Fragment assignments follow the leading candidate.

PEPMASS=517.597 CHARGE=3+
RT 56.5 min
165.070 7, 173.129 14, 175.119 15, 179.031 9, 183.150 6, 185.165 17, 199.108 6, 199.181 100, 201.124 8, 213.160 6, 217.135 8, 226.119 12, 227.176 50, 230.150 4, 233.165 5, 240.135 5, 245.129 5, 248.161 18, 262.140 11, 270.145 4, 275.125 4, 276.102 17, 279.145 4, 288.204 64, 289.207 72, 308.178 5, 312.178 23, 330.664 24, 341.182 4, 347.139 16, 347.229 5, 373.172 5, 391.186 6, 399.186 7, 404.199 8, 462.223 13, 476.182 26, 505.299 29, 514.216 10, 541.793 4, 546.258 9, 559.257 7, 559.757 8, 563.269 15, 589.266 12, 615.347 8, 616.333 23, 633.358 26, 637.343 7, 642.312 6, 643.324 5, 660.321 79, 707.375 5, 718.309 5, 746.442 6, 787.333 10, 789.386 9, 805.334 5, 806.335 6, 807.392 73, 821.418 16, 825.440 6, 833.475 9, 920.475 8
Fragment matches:
  230.150 y2-H2O
  248.161 y2
  276.102 b2
  308.178 y6-H2O++
  347.139 b3
  347.229 y3
  476.182 b4
  505.299 y5
  589.266 b5
  615.347 y6-H2O
  616.333 y6-NH3
  633.358 y6
  718.309 b6
  746.442 y7
  787.333 b7-H2O
  805.334 b7
  833.475 y8
Peptide: M(+15.99)QAELESLQGTVTK [almost certain, 99%]
Theoretical neutral mass: 1549.7658 Da
Bonds covered: 10 of 13
Neutral mass: 1549.769 Da
Order not shown by the fragments: M1-Q2, G10-T11, T13-K14
Likely co-fragmented peptide: IIFPTAEDK [z=2] - b2 227.176, y2 262.140, y3 391.186, y4 462.223, y5 563.269, y6 660.321, y7 807.392, y8 920.475

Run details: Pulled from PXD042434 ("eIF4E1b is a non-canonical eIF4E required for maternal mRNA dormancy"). The sample was sourced from Danio rerio. Digestion enzyme: trypsin. The technique used to fragment the peptides was HCD.